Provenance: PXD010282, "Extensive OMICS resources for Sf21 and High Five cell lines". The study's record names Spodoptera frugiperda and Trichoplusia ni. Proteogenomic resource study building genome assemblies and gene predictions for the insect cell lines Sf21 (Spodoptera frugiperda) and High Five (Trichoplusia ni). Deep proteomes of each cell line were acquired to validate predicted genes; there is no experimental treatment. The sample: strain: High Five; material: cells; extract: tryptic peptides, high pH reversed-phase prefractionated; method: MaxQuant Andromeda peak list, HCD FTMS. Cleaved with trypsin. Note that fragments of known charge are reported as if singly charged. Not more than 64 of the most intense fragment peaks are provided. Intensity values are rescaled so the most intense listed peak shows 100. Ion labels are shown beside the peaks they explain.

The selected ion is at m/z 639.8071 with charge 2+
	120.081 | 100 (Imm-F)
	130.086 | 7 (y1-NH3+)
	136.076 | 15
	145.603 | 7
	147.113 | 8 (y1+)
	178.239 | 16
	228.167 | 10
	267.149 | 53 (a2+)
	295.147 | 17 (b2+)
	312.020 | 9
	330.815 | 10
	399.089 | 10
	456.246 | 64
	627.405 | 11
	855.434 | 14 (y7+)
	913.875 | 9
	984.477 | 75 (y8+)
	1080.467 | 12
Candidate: FFEEMFSTIK (90%)
PTMs: none
Precursor mass error: -0.4 ppm
Bond coverage: 3 of 9
From protein: DNA-directed RNA polymerase subunit (LOC113498815, A0A7E5W2L6)
Taxon: Trichoplusia ni
Precursor neutral mass: 1277.600 Da
Order not fixed by the main ion series: E4-I9